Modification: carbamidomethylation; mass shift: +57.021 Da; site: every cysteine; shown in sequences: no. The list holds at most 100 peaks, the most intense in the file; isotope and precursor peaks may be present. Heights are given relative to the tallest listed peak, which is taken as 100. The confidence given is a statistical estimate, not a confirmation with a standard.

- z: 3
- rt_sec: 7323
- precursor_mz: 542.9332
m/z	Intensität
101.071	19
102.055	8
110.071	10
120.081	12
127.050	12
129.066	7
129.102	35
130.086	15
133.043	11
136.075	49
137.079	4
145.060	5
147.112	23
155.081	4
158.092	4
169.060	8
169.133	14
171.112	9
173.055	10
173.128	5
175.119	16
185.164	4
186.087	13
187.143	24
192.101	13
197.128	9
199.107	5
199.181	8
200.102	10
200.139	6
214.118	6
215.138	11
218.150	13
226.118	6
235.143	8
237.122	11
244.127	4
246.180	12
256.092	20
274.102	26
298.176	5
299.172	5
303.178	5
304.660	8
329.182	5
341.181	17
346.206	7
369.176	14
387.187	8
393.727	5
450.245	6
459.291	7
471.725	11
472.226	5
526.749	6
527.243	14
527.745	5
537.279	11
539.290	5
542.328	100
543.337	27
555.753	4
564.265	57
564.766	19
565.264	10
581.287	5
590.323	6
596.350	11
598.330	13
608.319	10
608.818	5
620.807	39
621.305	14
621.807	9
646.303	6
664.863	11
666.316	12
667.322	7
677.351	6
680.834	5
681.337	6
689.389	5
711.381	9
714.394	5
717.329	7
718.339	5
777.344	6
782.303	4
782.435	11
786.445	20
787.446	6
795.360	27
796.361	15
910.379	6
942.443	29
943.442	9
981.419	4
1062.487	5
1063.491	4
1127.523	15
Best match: GDTLIGQCADHLQAK (very high, 99%)
Elemental formula: C67H111N21O24S; Calculated monoisotopic mass: 1625.7832 Da; Explained intensity: 43%; Protein match: Nesprin-1 (SYNE1, Q8NF91); Observed mass: 1625.778 Da; Order taken from the database: G1-D2, G6-Q7, C8-A9
Peak labels: 564.265 y10++, 620.807 y11++, 129.102 y1-H2O, 942.443 y8, 274.102 b3, 147.112 y1, 256.092 b3-H2O, 101.071 Q immonium, 564.766 y10++ iso1, 1127.523 y10, 130.086 y1-NH3, 527.243 y9-NH3++, 369.176 b4-H2O, 621.305 y11++ iso1, 218.150 y2, 471.725 y8++, 133.043 C(cam) immonium, 596.350 y5, 565.264 y10++ iso2, 173.055 b2, 110.071 H immonium, 711.381 y6, 943.442 y8 iso1, 621.807 y11++ iso2, 387.187 b4, 346.206 y3, 459.291 y4, 450.245 int HLQA, 526.749 y9-H2O++, 677.351 y12++, 200.139 y2-H2O, 299.172 int IGQ, 472.226 y8++ iso1, 329.182 y3-NH3, 527.745 y9-NH3++ iso1, 145.060 a2, 555.753 y10-NH3++

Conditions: This one is from Homo sapiens. Experimental condition: fraction: 01. Protease used: trypsin. Fragmentation technique: HCD.